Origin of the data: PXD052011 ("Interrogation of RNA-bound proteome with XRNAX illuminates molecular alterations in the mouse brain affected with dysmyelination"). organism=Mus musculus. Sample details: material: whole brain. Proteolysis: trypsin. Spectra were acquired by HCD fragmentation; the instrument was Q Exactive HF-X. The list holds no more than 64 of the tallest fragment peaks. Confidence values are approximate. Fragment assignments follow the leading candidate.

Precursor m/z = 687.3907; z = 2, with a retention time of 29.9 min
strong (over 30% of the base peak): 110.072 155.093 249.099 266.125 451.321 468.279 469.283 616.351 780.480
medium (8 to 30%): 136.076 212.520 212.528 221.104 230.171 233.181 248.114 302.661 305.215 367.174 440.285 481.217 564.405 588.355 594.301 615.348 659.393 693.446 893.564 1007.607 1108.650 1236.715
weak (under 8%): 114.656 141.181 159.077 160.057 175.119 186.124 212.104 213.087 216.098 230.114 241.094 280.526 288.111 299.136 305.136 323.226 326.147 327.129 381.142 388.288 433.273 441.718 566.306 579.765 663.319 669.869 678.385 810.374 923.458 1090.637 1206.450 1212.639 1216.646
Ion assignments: 451.321 y1 +K[+304.2071], 564.405 y2 +L, 693.446 y3 +E, 780.480 y4 +S, 893.564 y5 +I, 1007.607 y6 +N, 1108.650 y7 +T, 1236.715 y8 +Q, 266.125 b2 +HQ, 367.174 b3 +T, 481.217 b4 +N, 594.301 b5 +I, 810.374 b7 +SE, 923.458 b8 +L, 1090.637 y7-H2O, 248.114 b2-H2O, 249.099 b2-NH3, 663.319 b6-H2O, 566.306 a5, 678.385 prec-H2O^2+, 212.104 int(QT-H2O), 216.098 int(TN), 230.114 int(QT), 110.072 H immonium, 305.215 whole tag
First choice: HQTNISELK[+304.2071] (confident)
Molecular formula: C53[13C]7H101N15[15N]2O19; Calculated monoisotopic mass: 1372.7635 Da; Mass error: +2.4 ppm; Matched intensity: 53%; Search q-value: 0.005; Protein match: Band 4.1-like protein 3 (Epb41l3, Q9WV92); Neutral mass: 1372.767 Da